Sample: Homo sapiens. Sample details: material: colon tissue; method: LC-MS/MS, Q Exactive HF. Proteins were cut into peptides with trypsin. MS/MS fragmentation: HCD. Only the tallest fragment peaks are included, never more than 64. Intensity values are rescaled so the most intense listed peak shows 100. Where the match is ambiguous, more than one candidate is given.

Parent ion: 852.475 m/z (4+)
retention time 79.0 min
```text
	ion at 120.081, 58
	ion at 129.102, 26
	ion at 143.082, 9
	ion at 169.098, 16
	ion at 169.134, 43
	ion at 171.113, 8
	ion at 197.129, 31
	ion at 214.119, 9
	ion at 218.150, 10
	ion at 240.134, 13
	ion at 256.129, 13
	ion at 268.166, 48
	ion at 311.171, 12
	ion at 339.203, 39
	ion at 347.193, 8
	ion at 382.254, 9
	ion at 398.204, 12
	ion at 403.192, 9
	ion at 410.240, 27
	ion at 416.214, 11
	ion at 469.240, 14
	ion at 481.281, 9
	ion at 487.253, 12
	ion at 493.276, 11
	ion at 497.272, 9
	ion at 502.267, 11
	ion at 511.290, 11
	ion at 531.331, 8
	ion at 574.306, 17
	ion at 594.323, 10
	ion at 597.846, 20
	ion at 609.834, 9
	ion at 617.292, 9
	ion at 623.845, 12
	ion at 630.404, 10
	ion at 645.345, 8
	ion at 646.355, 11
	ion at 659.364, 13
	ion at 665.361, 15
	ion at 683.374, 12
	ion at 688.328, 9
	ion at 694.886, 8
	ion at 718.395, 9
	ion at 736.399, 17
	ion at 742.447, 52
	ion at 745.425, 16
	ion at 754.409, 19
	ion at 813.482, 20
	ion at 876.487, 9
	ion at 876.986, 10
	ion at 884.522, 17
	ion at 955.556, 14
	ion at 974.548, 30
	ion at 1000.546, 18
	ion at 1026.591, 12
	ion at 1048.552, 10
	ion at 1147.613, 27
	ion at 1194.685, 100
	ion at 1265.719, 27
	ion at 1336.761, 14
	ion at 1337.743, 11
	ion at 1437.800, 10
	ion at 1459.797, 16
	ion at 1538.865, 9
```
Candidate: VKAFLADPSAFVAAAPVAAATTAAPAAAAAPAKVEAK (confidence 0.99)
Molecular formula: C156H252N40O45 | Matched intensity: 78% | Bonds covered: 21 of 36 | Organism: Homo sapiens | Neutral mass: 3405.871 Da | Order taken from the database: V1-A6, P8-A10, P16-V17, P25-A26, P31-V34, A36-K37
Identified fragments:
```text
	ion at 120.081, 58 = F immonium
	ion at 129.102, 26 = y1-H2O
	ion at 143.082, 9 = internal AA
	ion at 169.098, 16 = internal AP
	ion at 169.134, 43 = internal PV-CO
	ion at 171.113, 8 = internal VA
	ion at 197.129, 31 = internal PV
	ion at 214.119, 9 = internal AAA
	ion at 218.150, 10 = y2
	ion at 240.134, 13 = internal AAP
	ion at 256.129, 13 = internal PSA
	ion at 268.166, 48 = internal APV
	ion at 311.171, 12 = internal AAAP
	ion at 339.203, 39 = internal AAPV
	ion at 347.193, 8 = y3
	ion at 382.254, 9 = n/a
	ion at 398.204, 12 = n/a
	ion at 403.192, 9 = n/a
	ion at 410.240, 27 = internal PVAAA
	ion at 416.214, 11 = n/a
	ion at 469.240, 14 = n/a
	ion at 481.281, 9 = n/a
	ion at 487.253, 12 = n/a
	ion at 493.276, 11 = n/a
	ion at 497.272, 9 = n/a
	ion at 502.267, 11 = internal PSAFV
	ion at 511.290, 11 = internal PVAAAT
	ion at 531.331, 8 = n/a
	ion at 574.306, 17 = b11++
	ion at 594.323, 10 = n/a
	ion at 597.846, 20 = y13++
	ion at 609.834, 9 = n/a
	ion at 617.292, 9 = n/a
	ion at 623.845, 12 = b12++
	ion at 630.404, 10 = b6
	ion at 645.345, 8 = n/a
	ion at 646.355, 11 = n/a
	ion at 659.364, 13 = b13++
	ion at 665.361, 15 = n/a
	ion at 683.374, 12 = n/a
	ion at 688.328, 9 = n/a
	ion at 694.886, 8 = b14++
	ion at 718.395, 9 = n/a
	ion at 736.399, 17 = n/a
	ion at 742.447, 52 = y7
	ion at 745.425, 16 = b7
	ion at 754.409, 19 = n/a
	ion at 813.482, 20 = y8
	ion at 876.487, 9 = y20++
	ion at 876.986, 10 = y20++ isotope
	ion at 884.522, 17 = y9
	ion at 955.556, 14 = y10
	ion at 974.548, 30 = y22++
	ion at 1000.546, 18 = b10
	ion at 1026.591, 12 = y11
	ion at 1048.552, 10 = n/a
	ion at 1147.613, 27 = b11
	ion at 1194.685, 100 = y13
	ion at 1265.719, 27 = y14
	ion at 1336.761, 14 = y15
	ion at 1337.743, 11 = n/a
	ion at 1437.800, 10 = y16
	ion at 1459.797, 16 = b15
	ion at 1538.865, 9 = y17
```